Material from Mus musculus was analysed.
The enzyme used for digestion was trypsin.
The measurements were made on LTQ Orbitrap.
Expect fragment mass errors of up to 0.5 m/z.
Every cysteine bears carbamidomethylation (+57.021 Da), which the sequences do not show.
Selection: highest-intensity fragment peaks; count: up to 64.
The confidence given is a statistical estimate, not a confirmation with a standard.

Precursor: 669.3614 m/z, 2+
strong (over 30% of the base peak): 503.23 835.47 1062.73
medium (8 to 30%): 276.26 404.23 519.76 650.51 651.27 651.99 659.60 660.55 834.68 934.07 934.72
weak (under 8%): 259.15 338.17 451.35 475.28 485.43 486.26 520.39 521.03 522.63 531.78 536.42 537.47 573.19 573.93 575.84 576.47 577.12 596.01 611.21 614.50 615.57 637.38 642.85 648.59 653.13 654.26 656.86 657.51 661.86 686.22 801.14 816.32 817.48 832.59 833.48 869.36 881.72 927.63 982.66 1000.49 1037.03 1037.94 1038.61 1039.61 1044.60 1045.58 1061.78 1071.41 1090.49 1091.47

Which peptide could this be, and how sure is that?
FQQVPTDALANK[Label:13C(6)] (very high, 99%)

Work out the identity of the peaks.
338.17 y3
451.35 y4
637.38 y6
835.47 y8
934.72 y9
1062.73 y10
276.26 b2
404.23 b3
503.23 b4
816.32 b7
1000.49 b9
1044.60 y10-H2O
1045.58 y10-NH3
259.15 b2-NH3
485.43 b4-H2O
475.28 a4

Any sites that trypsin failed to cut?
It has none.